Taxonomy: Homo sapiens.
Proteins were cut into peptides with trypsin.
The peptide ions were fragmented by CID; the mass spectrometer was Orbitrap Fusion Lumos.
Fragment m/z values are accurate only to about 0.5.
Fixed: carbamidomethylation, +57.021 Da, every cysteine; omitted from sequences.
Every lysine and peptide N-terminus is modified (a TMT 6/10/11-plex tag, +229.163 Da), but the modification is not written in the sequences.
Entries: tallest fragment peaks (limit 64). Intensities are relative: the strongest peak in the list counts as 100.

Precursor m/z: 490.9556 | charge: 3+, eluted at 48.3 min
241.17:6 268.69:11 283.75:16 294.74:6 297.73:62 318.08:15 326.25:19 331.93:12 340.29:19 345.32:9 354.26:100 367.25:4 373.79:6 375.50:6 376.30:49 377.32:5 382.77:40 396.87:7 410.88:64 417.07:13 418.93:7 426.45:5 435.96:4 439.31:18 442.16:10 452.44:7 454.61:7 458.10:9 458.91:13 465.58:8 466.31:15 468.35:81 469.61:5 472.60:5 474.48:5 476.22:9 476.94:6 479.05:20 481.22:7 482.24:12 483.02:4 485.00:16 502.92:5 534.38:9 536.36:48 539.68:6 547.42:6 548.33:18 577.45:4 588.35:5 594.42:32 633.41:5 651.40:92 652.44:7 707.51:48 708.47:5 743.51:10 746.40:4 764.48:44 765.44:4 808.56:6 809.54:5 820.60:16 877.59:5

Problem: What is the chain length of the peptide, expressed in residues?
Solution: Its length is 8 residues.

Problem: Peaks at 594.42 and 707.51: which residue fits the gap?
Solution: Gap 113.09: leucine or isoleucine (L/I), residue mass 113.08.

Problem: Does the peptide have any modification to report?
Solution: Negative.

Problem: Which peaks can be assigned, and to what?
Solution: 376.30 y1, 536.36 y2, 268.69 y2 2+, 651.40 y3, 326.25 y3 2+, 764.48 y4, 382.77 y4 2+, 877.59 y5, 439.31 y5 2+, 367.25 b1, 241.17 b2 2+, 594.42 b3, 297.73 b3 2+, 707.51 b4, 354.26 b4 2+, 820.60 b5, 410.88 b5 2+, 468.35 b6 2+, 548.33 b7 2+, 633.41 y3-H2O, 577.45 b3-NH3, 345.32 b4-H2O 2+, 485.00 precursor-H2O 3+, 377.32 y1 13C, 652.44 y3 13C, 708.47 b4 13C, 765.44 y4 13C

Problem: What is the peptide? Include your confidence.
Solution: HNLLLDCK
Confidence in the match: 0.99

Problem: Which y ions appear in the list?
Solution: y1, y2, y3, y4 and y5.

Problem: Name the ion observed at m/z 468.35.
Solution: m/z 468.35: b6 2+, the first 6 residues (HNLLLD), charge 2+.